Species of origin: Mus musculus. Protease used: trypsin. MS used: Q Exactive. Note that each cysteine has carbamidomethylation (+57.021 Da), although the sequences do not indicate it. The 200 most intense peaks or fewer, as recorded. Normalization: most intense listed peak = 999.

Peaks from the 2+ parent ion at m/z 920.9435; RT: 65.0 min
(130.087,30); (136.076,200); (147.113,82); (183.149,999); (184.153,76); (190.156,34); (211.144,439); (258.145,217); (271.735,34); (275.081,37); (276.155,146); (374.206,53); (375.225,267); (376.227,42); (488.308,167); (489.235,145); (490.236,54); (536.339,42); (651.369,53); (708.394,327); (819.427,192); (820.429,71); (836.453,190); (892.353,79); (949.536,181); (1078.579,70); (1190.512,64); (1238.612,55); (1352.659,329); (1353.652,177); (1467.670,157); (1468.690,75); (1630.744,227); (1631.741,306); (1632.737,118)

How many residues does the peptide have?
It contains 16 residues.

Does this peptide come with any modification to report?
No, none to report.

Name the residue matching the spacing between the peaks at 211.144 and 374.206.
Difference 163.062, in line with tyrosine (Y) (residue mass 163.063).

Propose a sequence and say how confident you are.
PIYDGGCEIQGYIVEK 0.99

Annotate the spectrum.
147.113 [y(1)] | 276.155 [y(2)] | 375.225 [y(3)] | 488.308 [y(4)] | 651.369 [y(5)] | 708.394 [y(6)] | 836.453 [y(7)] | 949.536 [y(8)] | 1078.579 [y(9)] | 1238.612 [y(10)] | 1352.659 [y(12)] | 1467.670 [y(13)] | 1630.744 [y(14)] | 211.144 [b(2)] | 374.206 [b(3)] | 489.235 [b(4)] | 892.353 [b(8)] | 1190.512 [b(11)] | 130.087 [y(1)-NH3] | 258.145 [y(2)-H2O] | 819.427 [y(7)-NH3] | 183.149 [a(2)] | 275.081 [internal GGC] | 136.076 [imm(Y)] | 184.153 [a(2) isotope] | 376.227 [y(3) isotope] | 490.236 [b(4) isotope] | 820.429 [y(7)-NH3 isotope] | 1353.652 [y(12) isotope] | 1631.741 [y(14) isotope] | 1632.737 [y(14) 2nd isotope]

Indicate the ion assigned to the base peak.
At m/z 183.149 the ion is a(2), which denotes the first 2 residues (PI), charge 1+, minus CO.

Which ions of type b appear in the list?
b2, b3, b4, b8 and b11.